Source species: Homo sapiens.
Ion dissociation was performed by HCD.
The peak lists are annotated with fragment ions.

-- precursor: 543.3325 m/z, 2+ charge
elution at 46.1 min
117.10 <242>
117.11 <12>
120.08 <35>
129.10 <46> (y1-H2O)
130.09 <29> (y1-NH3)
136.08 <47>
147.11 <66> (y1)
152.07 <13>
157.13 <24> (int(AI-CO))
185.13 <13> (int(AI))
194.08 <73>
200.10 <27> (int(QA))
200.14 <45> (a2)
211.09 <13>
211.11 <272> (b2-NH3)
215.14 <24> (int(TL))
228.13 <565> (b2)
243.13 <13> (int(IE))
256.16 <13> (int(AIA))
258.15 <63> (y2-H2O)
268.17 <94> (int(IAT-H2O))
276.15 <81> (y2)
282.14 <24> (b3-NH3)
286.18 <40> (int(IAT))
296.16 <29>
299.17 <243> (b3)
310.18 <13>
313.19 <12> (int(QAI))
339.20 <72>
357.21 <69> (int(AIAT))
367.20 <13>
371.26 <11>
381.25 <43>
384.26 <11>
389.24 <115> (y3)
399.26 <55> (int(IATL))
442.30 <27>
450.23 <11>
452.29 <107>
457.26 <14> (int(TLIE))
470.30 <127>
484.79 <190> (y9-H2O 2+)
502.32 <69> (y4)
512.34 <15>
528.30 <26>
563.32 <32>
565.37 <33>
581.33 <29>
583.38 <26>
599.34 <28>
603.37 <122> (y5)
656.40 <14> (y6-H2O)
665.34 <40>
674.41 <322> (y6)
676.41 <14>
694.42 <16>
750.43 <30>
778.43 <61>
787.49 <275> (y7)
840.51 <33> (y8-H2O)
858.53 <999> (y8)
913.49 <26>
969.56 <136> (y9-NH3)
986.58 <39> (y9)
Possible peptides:
* VQAIATLIEK 0.99
Molecular formula: C49H88N12O15
Calculated monoisotopic mass: 1084.6492 Da
Precursor error: +1.1 ppm
Matched intensity: 76%
Bond coverage: 9 of 9
From protein: Coiled-coil domain-containing protein 43 (CCDC43, Q96MW1)
Protein's organism: Homo sapiens
Residues the ladder does not order: none